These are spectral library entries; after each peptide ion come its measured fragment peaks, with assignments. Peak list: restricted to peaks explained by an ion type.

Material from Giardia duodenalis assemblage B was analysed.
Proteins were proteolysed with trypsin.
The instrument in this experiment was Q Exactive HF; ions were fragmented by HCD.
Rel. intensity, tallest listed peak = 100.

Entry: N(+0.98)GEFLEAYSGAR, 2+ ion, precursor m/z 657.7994
101.071|5 int GA-CO
102.055|20 immonium E
120.081|54 immonium F
129.066|5 int GA
136.076|43 immonium Y
145.060|10 a2
158.093|5 y1-NH3
173.056|17 b2
175.119|21 y1
207.113|11 int AY-CO
233.165|13 int FL-CO
235.108|5 int AY
249.124|5 int EF-CO
261.159|7 int FL
274.101|8 a3
277.118|8 int EF
284.088|7 b3-H2O
302.097|47 b3
303.177|8 y3
334.139|6 int GEF
373.182|5 y4-NH3
390.211|17 y4
421.172|10 a4
431.156|4 b4-H2O
449.167|19 b4
534.254|6 a5
553.272|28 y5
562.252|5 b5
624.308|59 y6
735.338|8 y7-H2O
753.351|100 y7
866.436|60 y8
1013.505|35 y9
Probability: 98%

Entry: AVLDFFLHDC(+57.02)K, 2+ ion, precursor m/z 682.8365
110.071|21 immonium H
120.081|38 immonium F
129.102|16 y1-H2O
130.086|6 y1-NH3
143.118|100 a2
147.113|11 y1
171.113|71 b2
284.197|6 b3
307.143|38 y2
376.187|7 int LDF
399.225|6 b4
410.168|6 int DFF
422.167|13 y3
483.729|9 y7²⁺
541.235|11 y8²⁺
559.228|33 y4
597.785|15 y9²⁺
672.312|20 y5
819.378|20 y6
966.455|28 y7
1081.478|32 y8
1194.559|27 y9
Probability: 99%

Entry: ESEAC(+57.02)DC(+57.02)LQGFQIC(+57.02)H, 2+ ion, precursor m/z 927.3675
133.043|21 immonium C(cam)
156.077|56 y1
199.072|26 b2-H2O
217.082|19 b2
298.097|29 y2-H2O
316.107|86 y2
328.114|57 b3-H2O
346.123|22 b3
399.150|33 b4-H2O
429.190|43 y3
436.096|15 int C(+57.02)DC(+57.02)
540.222|29 y4-NH3
557.253|27 y4
704.317|21 y5
761.340|100 y6
872.371|54 y7-NH3
889.397|16 y7
1002.481|32 y8
1162.519|29 y9
1277.544|39 y10
1437.561|30 y11
1508.606|18 y12
Probability: 99%

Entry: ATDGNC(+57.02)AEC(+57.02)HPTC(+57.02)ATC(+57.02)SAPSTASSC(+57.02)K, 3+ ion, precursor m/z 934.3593
262.084|3 int TC(+57.02)
270.107|9 b3-H2O
287.096|4 int DGN
307.141|6 y2
394.175|8 y3
419.192|11 y8²⁺
441.170|4 b5-H2O
442.155|4 b5-NH3
459.179|6 b5
481.206|10 y4
552.240|7 y5
602.185|5 b6-NH3
619.209|5 b6
653.288|6 y6
737.753|4 b13²⁺
740.324|8 y7
773.273|3 b14²⁺
814.785|4 b15-H2O²⁺
837.377|100 y8
843.333|6 y16²⁺
903.832|3 b16²⁺
908.410|18 y9
911.875|4 y17²⁺
991.877|6 y18²⁺
995.446|26 y10
1047.398|5 y19-H2O²⁺
1056.400|7 y19²⁺
1082.915|4 y20-H2O²⁺
1091.933|18 y20²⁺
1155.478|18 y11
1171.954|17 y21²⁺
1228.960|8 y22²⁺
1256.521|15 y12
1257.484|16 y23²⁺
1314.993|10 y24²⁺
1315.496|20 y24²⁺ isotope
1487.571|3 y14
1629.551|3 b15-NH3
1685.688|12 y16
Probability: 99%